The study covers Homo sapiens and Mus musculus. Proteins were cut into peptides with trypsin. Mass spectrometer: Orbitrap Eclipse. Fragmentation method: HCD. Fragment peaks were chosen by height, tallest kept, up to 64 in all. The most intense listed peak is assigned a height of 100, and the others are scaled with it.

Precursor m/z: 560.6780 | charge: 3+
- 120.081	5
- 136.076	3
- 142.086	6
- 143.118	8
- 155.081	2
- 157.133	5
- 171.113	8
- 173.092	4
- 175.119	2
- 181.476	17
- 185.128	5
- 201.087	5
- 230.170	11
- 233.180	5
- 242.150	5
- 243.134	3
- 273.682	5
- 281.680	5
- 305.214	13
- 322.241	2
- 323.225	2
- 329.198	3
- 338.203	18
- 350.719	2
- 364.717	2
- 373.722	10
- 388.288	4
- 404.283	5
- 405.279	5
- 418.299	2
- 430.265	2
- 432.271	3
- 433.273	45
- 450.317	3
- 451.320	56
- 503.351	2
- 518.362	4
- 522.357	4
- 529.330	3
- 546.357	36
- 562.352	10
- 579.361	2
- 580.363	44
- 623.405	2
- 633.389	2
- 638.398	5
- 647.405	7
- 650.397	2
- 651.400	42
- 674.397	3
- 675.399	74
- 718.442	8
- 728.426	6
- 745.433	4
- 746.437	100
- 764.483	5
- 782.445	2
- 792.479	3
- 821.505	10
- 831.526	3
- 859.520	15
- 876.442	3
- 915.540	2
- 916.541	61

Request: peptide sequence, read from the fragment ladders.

The precursor m/z of 560.6780 at charge 3+ translates to a neutral mass of 1679.012 Da.

y ladder, starting at 19.018 for water plus a proton, read from the C-terminus:
y1 451.320: +432.302 = K(+304.21)
y2 580.363: +129.043 = E
y3 651.400: +71.037 = A
y4 764.483: +113.083 = L/I
y5 821.505: +57.022 = G
The whole peptide (MH+) lies 858.51 above the last y ion, matching residues left unassigned

b series, N-terminal end first, starting from the mass of a proton (1.007):
b1 433.273: +432.266 = Q with the terminal +304.21
b2 546.357: +113.084 = L/I
b3 675.399: +129.042 = E
b4 746.437: +71.038 = A
b5 859.520: +113.083 = L/I
b6 916.541: +57.021 = G

The matching sequence is [+304.2071]-QLEALGLAEK[+304.2071], which has a calculated mass of 1679.011 Da. The masses do not tell L from I, so that choice is not read from the ladders.

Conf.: secure, 99%
Peak identities: 143.118 -> internal LG-CO; 157.133 -> internal AL-CO; 171.113 -> internal LG; 173.092 -> internal EA-CO; 185.128 -> internal AL; 201.087 -> internal EA; 242.150 -> internal ALG; 243.134 -> internal LE; 281.680 -> y2-H2O++; 305.214 -> intact tag; 405.279 -> a1; 433.273 -> b1; 451.320 -> y1; 518.362 -> a2; 529.330 -> b2-NH3; 546.357 -> b2; 562.352 -> y2-H2O; 580.363 -> y2; 633.389 -> y3-H2O; 647.405 -> a3; 651.400 -> y3; 675.399 -> b3; 718.442 -> a4; 728.426 -> b4-H2O; 746.437 -> b4; 764.483 -> y4; 821.505 -> y5; 831.526 -> a5; 859.520 -> b5; 916.541 -> b6